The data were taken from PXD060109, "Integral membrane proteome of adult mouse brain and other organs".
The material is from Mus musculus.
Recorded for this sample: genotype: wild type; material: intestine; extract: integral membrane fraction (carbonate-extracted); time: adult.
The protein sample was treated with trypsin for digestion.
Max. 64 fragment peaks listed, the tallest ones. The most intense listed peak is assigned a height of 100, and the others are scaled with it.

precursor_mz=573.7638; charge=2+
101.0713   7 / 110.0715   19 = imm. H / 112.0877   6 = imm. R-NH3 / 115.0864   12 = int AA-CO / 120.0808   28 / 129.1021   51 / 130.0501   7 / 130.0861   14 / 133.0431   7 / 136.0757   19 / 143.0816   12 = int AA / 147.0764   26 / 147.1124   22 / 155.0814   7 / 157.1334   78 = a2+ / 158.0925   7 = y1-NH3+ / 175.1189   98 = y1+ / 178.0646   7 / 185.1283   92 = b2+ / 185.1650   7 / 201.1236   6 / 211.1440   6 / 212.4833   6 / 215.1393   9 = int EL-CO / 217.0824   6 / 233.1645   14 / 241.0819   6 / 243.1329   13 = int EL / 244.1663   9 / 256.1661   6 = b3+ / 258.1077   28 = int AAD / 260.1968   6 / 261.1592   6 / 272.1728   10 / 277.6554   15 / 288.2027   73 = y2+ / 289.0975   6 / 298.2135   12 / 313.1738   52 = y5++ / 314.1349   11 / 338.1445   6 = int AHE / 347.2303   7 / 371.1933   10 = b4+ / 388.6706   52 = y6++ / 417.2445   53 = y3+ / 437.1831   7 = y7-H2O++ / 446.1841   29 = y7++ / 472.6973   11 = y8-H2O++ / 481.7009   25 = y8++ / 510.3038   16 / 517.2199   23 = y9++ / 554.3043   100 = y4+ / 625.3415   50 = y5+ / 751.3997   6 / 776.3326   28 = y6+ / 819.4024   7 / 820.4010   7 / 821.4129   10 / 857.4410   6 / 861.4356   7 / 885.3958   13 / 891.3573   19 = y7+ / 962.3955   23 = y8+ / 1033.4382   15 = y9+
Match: LAADC[+47.9847]AHELR
Estimated confidence: 0.90
Could also be: none
Mods: trioxidation on C5; Elemental formula: C45H75N15O18S; Precursor mass error: -0.4 ppm; Explained intensity: 70%; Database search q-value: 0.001; Taxon: Mus musculus